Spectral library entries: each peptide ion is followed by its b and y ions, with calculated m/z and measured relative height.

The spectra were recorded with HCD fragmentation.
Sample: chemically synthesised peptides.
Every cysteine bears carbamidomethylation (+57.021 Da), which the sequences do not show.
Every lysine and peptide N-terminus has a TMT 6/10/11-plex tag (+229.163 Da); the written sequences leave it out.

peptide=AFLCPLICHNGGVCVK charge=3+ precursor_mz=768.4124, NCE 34
- picco 301.207: 0.160 [b1]
- picco 318.191: 0.020 [y3++]
- picco 376.276: 0.500 [y1]
- picco 448.276: 0.210 [b2]
- picco 475.344: 0.220 [y2]
- picco 550.298: 0.320 [y8++]
- picco 561.360: 0.360 [b3]
- picco 630.313: 0.100 [y9++]
- picco 635.375: 0.560 [y3]
- picco 671.354: 0.110 [b9++]
- picco 686.855: 0.080 [y10++]
- picco 721.390: 1.000 [b4]
- picco 728.376: 0.240 [b10++]
- picco 734.443: 0.130 [y4]
- picco 756.886: 0.120 [b11++]
- picco 785.397: 0.150 [b12++]
- picco 791.465: 0.210 [y5]
- picco 791.923: 0.100 [y12++]
- picco 818.443: 0.040 [b5]
- picco 834.931: 0.060 [b13++]
- picco 848.486: 0.590 [y6]
- picco 871.939: 0.020 [y13++]
- picco 914.947: 0.030 [b14++]
- picco 928.481: 0.060 [y14++]
- picco 931.527: 0.510 [b6]
- picco 962.529: 0.450 [y7]
- picco 1044.611: 0.270 [b7]
- picco 1099.588: 0.120 [y8]
- picco 1204.642: 0.130 [b8]
- picco 1259.619: 0.090 [y9]
- picco 1372.703: 0.020 [y10]

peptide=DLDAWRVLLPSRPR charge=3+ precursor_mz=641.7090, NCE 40
- picco 175.119: 0.400 [y1]
- picco 272.172: 0.260 [y2]
- picco 306.682: 0.040 [y5++]
- picco 345.197: 0.270 [b1]
- picco 363.224: 0.020 [y6++]
- picco 458.281: 0.110 [b2]
- picco 469.301: 0.020 [y8++]
- picco 493.766: 0.320 [b6++]
- picco 515.305: 0.020 [y4]
- picco 547.351: 0.020 [y9++]
- picco 573.308: 1.000 [b3]
- picco 599.843: 0.150 [b8++]
- picco 612.358: 0.200 [y5]
- picco 644.345: 0.510 [b4]
- picco 656.385: 0.200 [b9++]
- picco 675.909: 0.250 [y11++]
- picco 725.442: 0.090 [y6]
- picco 748.427: 0.080 [b11++]
- picco 789.965: 0.110 [y13++]
- picco 826.478: 0.050 [b12++]
- picco 830.425: 0.160 [b5]
- picco 838.526: 0.120 [y7]
- picco 875.004: 0.200 [b13++]
- picco 937.594: 0.100 [y8]
- picco 1198.678: 0.020 [b8]
- picco 1311.762: 0.020 [b9]

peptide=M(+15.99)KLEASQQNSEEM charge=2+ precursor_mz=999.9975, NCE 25
- picco 150.058: 0.010 [y1]
- picco 279.101: 0.020 [y2]
- picco 377.206: 0.020 [b1]
- picco 567.833: 0.030 [b6++]
- picco 609.218: 0.030 [y5]
- picco 631.863: 0.070 [b7++]
- picco 695.892: 0.200 [b8++]
- picco 734.464: 0.020 [b2]
- picco 737.277: 0.050 [y6]
- picco 752.913: 0.340 [b9++]
- picco 796.429: 0.260 [b10++]
- picco 847.548: 0.030 [b3]
- picco 860.951: 0.710 [b11++]
- picco 865.336: 0.020 [y7]
- picco 925.472: 1.000 [b12++]
- picco 952.368: 0.030 [y8]
- picco 976.590: 0.080 [b4]
- picco 1023.405: 0.040 [y9]
- picco 1047.627: 0.080 [b5]
- picco 1134.659: 0.060 [b6]
- picco 1152.447: 0.010 [y10]
- picco 1262.718: 0.080 [b7]
- picco 1390.776: 0.050 [b8]
- picco 1504.819: 0.030 [b9]
- picco 1622.789: 0.020 [y12]

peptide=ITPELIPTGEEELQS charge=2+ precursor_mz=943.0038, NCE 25
- picco 234.108: 0.100 [y2]
- picco 343.254: 0.040 [b1]
- picco 347.193: 0.040 [y3]
- picco 444.302: 0.070 [b2]
- picco 670.397: 0.030 [b4]
- picco 783.481: 0.170 [b5]
- picco 896.565: 1.000 [b6]
- picco 989.442: 0.200 [y9]
- picco 1094.666: 0.030 [b8]
- picco 1102.526: 0.010 [y10]
- picco 1151.687: 0.010 [b9]
- picco 1280.730: 0.020 [b10]
- picco 1409.773: 0.020 [b11]
- picco 1538.815: 0.020 [b12]
- picco 1651.899: 0.020 [b13]

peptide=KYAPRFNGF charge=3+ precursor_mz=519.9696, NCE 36
- picco 166.086: 0.365 [y1]
- picco 223.108: 0.192 [y2]
- picco 294.218: 0.250 [b1++]
- picco 375.749: 0.346 [b2++]
- picco 411.268: 1.000 [b3++]
- picco 459.794: 0.077 [b4++]
- picco 537.845: 0.058 [b5++]
- picco 611.379: 0.154 [b6++]
- picco 696.911: 0.077 [b8++]
- picco 737.373: 0.500 [y6]
- picco 750.491: 0.058 [b2]
- picco 808.410: 0.231 [y7]
- picco 821.529: 0.135 [b3]
- picco 971.473: 0.635 [y8]

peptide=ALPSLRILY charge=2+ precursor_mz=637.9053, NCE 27
- picco 182.081: 0.040 [y1]
- picco 295.165: 0.100 [y2]
- picco 301.207: 0.410 [b1]
- picco 414.291: 0.830 [b2]
- picco 434.284: 0.540 [b6++]
- picco 490.826: 0.230 [b7++]
- picco 547.368: 1.000 [b8++]
- picco 598.376: 0.100 [b4]
- picco 677.434: 0.030 [y5]
- picco 861.519: 0.760 [y7]
- picco 974.603: 0.280 [y8]

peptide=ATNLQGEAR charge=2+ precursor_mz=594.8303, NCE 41
- picco 175.119: 0.820 [y1]
- picco 246.156: 1.000 [y2]
- picco 301.207: 0.370 [b1]
- picco 402.255: 0.210 [b2]
- picco 432.220: 0.130 [y4]
- picco 516.298: 0.850 [b3]
- picco 560.279: 0.100 [y5]
- picco 629.382: 0.460 [b4]
- picco 673.363: 0.110 [y6]
- picco 757.441: 0.240 [b5]
- picco 787.406: 0.120 [y7]
- picco 814.462: 0.240 [b6]
- picco 888.453: 0.230 [y8]
- picco 943.505: 0.200 [b7]

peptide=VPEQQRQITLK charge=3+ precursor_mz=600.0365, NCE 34
- picco 329.239: 0.500 [b1]
- picco 376.276: 0.100 [y1]
- picco 484.280: 0.100 [b6++]
- picco 555.334: 0.100 [b3]
- picco 590.407: 0.200 [y3]
- picco 622.388: 0.200 [y8++]
- picco 735.435: 1.000 [y10++]

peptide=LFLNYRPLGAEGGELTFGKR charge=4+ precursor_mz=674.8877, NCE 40
- picco 175.119: 0.513 [y1]
- picco 295.203: 0.051 [y3++]
- picco 343.254: 0.513 [b1]
- picco 368.737: 0.128 [y4++]
- picco 419.261: 0.077 [y5++]
- picco 475.803: 0.615 [y6++]
- picco 490.323: 0.641 [b2]
- picco 518.811: 0.436 [b6++]
- picco 540.324: 0.026 [y7++]
- picco 554.312: 0.051 [y14+++]
- picco 568.835: 0.051 [y8++]
- picco 589.398: 0.077 [y3]
- picco 597.346: 0.385 [y9++]
- picco 603.407: 0.461 [b3]
- picco 606.346: 0.051 [y15+++]
- picco 623.879: 0.051 [b8++]
- picco 652.390: 0.128 [b9++]
- picco 660.700: 0.051 [y16+++]
- picco 661.867: 0.179 [y10++]
- picco 687.908: 0.256 [b10++]
- picco 697.385: 0.128 [y11++]
- picco 698.715: 0.051 [y17+++]
- picco 717.450: 0.692 [b4]
- picco 725.896: 0.641 [y12++]
- picco 736.467: 0.128 [y4]
- picco 752.430: 0.231 [b11++]
- picco 780.940: 0.128 [b12++]
- picco 782.438: 0.282 [y13++]
- picco 785.432: 0.410 [y19+++]
- picco 809.451: 0.436 [b13++]
- picco 830.965: 1.000 [y14++]
- picco 837.514: 0.154 [y5]
- picco 841.477: 0.385 [b19+++]
- picco 873.972: 0.897 [b14++]
- picco 880.513: 0.231 [b5]
- picco 930.514: 0.128 [b15++]
- picco 950.598: 0.077 [y6]
- picco 981.038: 0.077 [b16++]
- picco 990.547: 0.026 [y16++]
- picco 1047.568: 0.051 [y17++]
- picco 1104.110: 0.051 [y18++]
- picco 1136.662: 0.051 [y8]
- picco 1177.645: 0.103 [y19++]
- picco 1193.684: 0.436 [y9]
- picco 1322.727: 0.051 [y10]
- picco 1450.785: 0.077 [y12]